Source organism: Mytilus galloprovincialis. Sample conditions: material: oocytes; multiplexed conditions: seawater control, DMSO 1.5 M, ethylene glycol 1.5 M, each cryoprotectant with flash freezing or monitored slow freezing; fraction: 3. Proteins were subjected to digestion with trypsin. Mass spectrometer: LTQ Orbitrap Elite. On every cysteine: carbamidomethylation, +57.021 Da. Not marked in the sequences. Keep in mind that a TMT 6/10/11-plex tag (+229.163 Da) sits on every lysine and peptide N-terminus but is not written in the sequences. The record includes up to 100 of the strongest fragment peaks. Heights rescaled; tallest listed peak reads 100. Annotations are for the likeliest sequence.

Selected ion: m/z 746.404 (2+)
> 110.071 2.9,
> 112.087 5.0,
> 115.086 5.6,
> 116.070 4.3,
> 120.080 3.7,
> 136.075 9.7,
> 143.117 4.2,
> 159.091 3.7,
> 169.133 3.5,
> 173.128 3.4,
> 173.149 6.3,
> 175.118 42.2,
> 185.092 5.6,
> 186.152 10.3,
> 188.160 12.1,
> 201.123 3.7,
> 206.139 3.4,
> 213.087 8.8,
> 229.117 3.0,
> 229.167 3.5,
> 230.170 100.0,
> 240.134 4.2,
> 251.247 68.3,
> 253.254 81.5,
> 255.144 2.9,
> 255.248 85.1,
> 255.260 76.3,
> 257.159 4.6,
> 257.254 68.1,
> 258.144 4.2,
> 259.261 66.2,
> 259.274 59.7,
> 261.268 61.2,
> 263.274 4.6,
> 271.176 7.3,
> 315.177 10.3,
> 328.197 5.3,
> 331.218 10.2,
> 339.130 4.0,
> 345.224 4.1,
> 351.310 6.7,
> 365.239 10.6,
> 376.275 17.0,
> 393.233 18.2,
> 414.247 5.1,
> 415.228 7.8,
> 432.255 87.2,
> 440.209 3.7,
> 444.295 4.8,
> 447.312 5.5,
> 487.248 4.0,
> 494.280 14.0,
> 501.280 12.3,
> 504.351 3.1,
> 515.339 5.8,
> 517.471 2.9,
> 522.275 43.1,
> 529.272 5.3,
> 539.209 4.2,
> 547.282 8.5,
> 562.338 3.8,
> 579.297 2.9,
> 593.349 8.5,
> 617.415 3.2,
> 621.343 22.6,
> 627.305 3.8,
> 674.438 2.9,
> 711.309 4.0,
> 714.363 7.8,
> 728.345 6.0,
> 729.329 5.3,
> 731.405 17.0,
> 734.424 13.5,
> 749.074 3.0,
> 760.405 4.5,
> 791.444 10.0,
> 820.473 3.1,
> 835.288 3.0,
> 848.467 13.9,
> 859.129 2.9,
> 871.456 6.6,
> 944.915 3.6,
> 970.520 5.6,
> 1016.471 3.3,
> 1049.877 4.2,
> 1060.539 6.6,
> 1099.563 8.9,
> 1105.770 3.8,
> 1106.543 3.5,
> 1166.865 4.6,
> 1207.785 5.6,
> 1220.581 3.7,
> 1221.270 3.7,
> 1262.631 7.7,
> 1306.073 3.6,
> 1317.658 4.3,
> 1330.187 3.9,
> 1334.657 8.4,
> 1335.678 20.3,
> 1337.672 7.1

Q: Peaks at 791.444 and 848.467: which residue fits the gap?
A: Here the gap is 57.023, a match for glycine (G) with its residue mass of 57.021.

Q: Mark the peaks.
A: 112.087 R-NH3 immonium, 136.075 Y immonium, 175.118 y1, 230.170 whole tag, 240.134 int SGL-H2O, 258.144 int SGL, 271.176 y2-NH3, 328.197 y3-NH3, 345.224 y3, 365.239 a1, 393.233 b1, 414.247 y4-H2O, 415.228 y4-NH3, 432.255 y4, 494.280 a2, 522.275 b2, 529.272 y5-H2O, 547.282 y5, 593.349 a3, 621.343 b3, 627.305 y6-NH3, 734.424 b4, 791.444 b5, 820.473 a6, 848.467 b6, 871.456 y9, 970.520 y10, 1060.539 b8, 1099.563 y11

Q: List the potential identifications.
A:
1. YEVLGGPN(+0.98)SGLR	99%

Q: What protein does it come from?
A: Tetraspanin (MGAL_10B025636, A0A8B6CPR0), residues 207 to 218.

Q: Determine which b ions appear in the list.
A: b1, b2, b3, b4, b5, b6 and b8.

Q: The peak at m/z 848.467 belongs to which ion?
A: The ion observed at m/z 848.467 is b6. It represents the first 6 residues (YEVLGG), charge 1+.

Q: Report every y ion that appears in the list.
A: y1, y3, y4, y5, y9, y10 and y11.